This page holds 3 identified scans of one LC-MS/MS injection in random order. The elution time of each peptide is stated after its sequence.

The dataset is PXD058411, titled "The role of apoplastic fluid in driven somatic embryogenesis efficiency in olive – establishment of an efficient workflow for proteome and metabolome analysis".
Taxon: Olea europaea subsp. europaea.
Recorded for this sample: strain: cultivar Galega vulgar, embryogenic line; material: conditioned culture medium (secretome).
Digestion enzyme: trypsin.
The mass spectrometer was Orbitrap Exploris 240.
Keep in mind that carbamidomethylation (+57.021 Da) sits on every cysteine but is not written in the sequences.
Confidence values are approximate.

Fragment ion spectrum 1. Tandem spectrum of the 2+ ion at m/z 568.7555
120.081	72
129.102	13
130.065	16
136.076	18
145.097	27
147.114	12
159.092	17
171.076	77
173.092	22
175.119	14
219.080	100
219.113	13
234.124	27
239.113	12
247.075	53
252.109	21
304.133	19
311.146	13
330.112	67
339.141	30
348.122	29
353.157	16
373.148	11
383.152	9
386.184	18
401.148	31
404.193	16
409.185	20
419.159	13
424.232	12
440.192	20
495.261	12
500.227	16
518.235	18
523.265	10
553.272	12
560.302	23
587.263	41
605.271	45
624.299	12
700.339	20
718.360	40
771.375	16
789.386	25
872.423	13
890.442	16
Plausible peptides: {"DMTALSGGHTF": "99%"}
What each peak is:
404.19 y3
518.24 y5
605.27 y6
718.36 y7
789.39 y8
890.44 y9
247.08 b2
348.12 b3
419.16 b4
386.18 y3-H2O
500.23 y5-H2O
587.26 y6-H2O
700.34 y7-H2O
771.38 y8-H2O
872.42 y9-H2O
330.11 b3-H2O
401.15 b4-H2O
219.08 a2
145.10 int. TA-CO
173.09 int. TA
239.11 int. HT
252.11 int. GGH
304.13 int. MTA
339.14 int. SGGH
353.16 int. GGHT
120.08 F immonium
Retention time: 34.8 min

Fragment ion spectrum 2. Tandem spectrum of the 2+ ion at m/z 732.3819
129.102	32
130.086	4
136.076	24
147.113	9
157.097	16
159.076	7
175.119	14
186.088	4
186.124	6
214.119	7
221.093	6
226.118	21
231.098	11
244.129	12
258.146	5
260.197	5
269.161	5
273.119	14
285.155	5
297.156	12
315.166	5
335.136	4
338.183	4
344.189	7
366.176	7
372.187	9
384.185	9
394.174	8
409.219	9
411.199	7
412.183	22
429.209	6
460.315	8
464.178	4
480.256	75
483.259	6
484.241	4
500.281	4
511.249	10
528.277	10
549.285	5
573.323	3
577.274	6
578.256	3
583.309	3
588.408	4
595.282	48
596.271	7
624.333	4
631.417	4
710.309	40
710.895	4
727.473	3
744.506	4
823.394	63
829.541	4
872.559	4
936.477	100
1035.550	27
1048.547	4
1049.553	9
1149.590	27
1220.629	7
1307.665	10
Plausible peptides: {"GVSANVLLDN[+0.9840]AAYR": "99%"}
What each peak is:
175.12 y1
338.18 y2
409.22 y3
480.26 y4
595.28 y5
710.31 y6
823.39 y7
936.48 y8
1035.55 y9
1149.59 y10
1220.63 y11
1307.67 y12
157.10 b2
244.13 b3
315.17 b4
429.21 b5
528.28 b6
578.26 y5-NH3
226.12 b3-H2O
297.16 b4-H2O
411.20 b5-H2O
412.18 b5-NH3
511.25 b6-NH3
624.33 b7-NH3
129.10 a2
500.28 a6
159.08 int. SA
186.09 int. AN
186.12 int. NV-CO
214.12 int. NV
258.15 int. VSA
273.12 int. SAN
285.16 int. ANV
372.19 int. VSAN
136.08 Y immonium
Retention time: 37.0 min

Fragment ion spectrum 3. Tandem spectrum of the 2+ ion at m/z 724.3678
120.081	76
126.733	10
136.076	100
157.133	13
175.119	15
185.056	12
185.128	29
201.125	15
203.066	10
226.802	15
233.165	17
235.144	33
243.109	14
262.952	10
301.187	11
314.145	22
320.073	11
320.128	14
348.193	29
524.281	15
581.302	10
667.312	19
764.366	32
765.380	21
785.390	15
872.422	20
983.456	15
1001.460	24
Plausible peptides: {"IAYVESGFGPIASH": "99%"}
What each peak is:
243.11 y2
314.15 y3
524.28 y5
581.30 y6
785.39 y8
872.42 y9
1001.46 y10
185.13 b2
348.19 b3
983.46 y10-H2O
157.13 a2
120.08 F immonium
136.08 Y immonium
Retention time: 39.3 min